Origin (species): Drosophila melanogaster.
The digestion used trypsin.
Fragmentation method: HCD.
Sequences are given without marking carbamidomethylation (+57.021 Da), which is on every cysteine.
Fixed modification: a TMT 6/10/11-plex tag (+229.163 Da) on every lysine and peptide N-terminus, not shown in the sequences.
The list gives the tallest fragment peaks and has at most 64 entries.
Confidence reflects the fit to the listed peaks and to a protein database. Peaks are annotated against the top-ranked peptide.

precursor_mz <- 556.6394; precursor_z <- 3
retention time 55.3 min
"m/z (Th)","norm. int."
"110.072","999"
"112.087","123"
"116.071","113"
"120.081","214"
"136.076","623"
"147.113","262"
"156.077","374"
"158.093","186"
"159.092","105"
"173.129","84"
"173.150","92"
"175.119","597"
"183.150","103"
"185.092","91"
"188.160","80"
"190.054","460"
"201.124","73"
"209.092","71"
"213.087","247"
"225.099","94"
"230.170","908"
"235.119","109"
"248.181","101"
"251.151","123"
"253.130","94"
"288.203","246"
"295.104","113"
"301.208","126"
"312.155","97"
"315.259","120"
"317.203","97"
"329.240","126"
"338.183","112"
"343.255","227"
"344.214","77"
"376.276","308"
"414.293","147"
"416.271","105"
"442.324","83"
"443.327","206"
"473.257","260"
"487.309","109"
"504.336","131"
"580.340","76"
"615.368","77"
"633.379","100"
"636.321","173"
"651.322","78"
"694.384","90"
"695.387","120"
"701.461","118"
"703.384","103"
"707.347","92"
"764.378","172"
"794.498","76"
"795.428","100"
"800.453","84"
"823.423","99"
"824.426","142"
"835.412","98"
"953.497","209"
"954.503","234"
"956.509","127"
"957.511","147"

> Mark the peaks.
m/z 376.276: y1
m/z 504.336: y2
m/z 633.379: y3
m/z 344.214: b1
m/z 473.257: b2
m/z 636.321: b3
m/z 764.378: b4
m/z 835.412: b5
m/z 487.309: y2-NH3
m/z 615.368: y3-H2O
m/z 136.076: Y immonium
m/z 230.170: intact tag

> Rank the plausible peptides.
NEYQASLEQK
Estimated confidence: 99%

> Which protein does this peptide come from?
Tyrosine-protein phosphatase non-receptor type 61F (Ptp61F, Q9W0G1), residues 493 to 502 (other genes whose proteins hold it: 1).